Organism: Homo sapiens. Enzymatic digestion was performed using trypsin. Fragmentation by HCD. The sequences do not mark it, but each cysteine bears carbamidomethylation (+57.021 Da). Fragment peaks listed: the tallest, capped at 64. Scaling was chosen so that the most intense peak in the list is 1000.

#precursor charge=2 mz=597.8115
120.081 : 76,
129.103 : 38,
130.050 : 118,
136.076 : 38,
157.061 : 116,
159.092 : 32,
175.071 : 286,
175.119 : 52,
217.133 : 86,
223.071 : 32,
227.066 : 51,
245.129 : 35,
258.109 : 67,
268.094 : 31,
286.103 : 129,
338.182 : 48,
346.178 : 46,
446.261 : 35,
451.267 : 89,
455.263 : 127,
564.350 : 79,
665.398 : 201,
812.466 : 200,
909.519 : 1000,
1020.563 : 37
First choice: [+42.0106]-DQPFTILYR
Confidence: confident
Modifications: acetylation on the N-terminus; Chemical formula: C56H83N13O16; Monoisotopic mass: 1193.6081 Da; Matched intensity: 81%; Backbone bonds with an ion: 7 of 8; Source protein: Fibulin-5 (FBLN5, Q9UBX5); Position in protein: 343-351; Species: Homo sapiens; Measured neutral mass: 1193.608 Da
Annotation: F immonium 120.08 | a1 130.05 | Y immonium 136.08 | y1 175.12 | internal PF-CO 217.13 | internal PF 245.13 | a2 258.11 | b2-H2O 268.09 | b2 286.10 | y2 338.18 | internal PFT 346.18 | y7-H2O²⁺ 446.26 | y3 451.27 | y7²⁺ 455.26 | y4 564.35 | y5 665.40 | y6 812.47 | y7 909.52